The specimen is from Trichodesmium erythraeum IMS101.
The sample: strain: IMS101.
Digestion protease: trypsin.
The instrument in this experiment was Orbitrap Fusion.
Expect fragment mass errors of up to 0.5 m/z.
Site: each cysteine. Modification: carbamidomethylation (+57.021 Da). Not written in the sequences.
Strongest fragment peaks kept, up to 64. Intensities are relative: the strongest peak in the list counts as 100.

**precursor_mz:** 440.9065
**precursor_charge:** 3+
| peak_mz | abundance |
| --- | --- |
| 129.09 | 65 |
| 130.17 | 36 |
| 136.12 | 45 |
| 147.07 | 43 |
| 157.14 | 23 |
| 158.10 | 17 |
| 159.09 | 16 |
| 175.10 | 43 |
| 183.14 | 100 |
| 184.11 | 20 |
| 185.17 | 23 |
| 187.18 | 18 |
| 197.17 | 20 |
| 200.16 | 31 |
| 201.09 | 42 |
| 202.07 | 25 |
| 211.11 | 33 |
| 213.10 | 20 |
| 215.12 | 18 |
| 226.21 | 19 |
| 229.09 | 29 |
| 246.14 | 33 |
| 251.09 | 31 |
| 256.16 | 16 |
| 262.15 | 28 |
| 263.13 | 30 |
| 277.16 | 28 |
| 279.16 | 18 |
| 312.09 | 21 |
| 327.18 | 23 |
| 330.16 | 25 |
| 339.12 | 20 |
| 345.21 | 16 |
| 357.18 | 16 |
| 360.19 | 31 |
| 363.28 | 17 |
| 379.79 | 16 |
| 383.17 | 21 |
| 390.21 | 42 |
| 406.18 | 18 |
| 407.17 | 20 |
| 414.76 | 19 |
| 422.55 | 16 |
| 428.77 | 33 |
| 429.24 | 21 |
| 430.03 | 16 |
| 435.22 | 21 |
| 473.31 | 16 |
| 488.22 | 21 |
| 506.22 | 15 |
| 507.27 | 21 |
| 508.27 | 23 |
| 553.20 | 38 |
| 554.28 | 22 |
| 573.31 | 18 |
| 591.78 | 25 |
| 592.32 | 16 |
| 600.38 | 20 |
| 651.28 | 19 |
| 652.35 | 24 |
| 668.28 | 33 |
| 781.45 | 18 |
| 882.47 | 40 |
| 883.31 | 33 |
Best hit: IDPITIDYKDK
Chance of being right: 99%
PTMs: none
Explained intensity: 33%
Observed mass: 1319.698 Da
Order not shown by the fragments: I1-D2, P3-I4
Assignments: y1-H2O at 129.09, imm(Y) at 136.12, y1 at 147.07, a2 at 201.09, b2-H2O at 211.11, b2 at 229.09, y2 at 262.15, y4²⁺ at 277.16, b6²⁺ at 327.18, y3 at 390.21, precursor-H2O³⁺ at 435.22, y4 at 553.20, y5-NH3 at 651.28, y5 at 668.28, y6 at 781.45, y7 at 882.47